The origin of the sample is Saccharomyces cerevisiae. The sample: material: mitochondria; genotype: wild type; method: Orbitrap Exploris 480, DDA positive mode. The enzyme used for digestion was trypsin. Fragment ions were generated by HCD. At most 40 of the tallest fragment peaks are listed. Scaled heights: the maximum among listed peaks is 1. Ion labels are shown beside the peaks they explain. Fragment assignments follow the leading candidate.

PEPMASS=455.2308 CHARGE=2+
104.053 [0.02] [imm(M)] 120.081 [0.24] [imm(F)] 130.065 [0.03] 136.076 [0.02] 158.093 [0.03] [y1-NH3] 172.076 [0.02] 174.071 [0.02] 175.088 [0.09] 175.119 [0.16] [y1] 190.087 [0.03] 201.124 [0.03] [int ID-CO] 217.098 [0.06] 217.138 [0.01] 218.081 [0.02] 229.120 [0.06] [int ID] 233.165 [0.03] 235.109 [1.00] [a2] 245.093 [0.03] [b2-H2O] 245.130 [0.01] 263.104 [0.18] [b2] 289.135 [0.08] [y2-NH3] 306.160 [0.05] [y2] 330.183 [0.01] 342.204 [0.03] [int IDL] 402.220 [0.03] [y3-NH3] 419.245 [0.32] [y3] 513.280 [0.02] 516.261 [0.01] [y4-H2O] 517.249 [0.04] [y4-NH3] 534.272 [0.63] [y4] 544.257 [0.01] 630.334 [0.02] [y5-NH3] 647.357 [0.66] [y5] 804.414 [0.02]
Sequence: DFIDLMR - firm
Mods: none
Formula: C40H64N10O12S
Intensity explained: 90%
Taxon: Saccharomyces cerevisiae
Order not shown by the fragments: D1-F2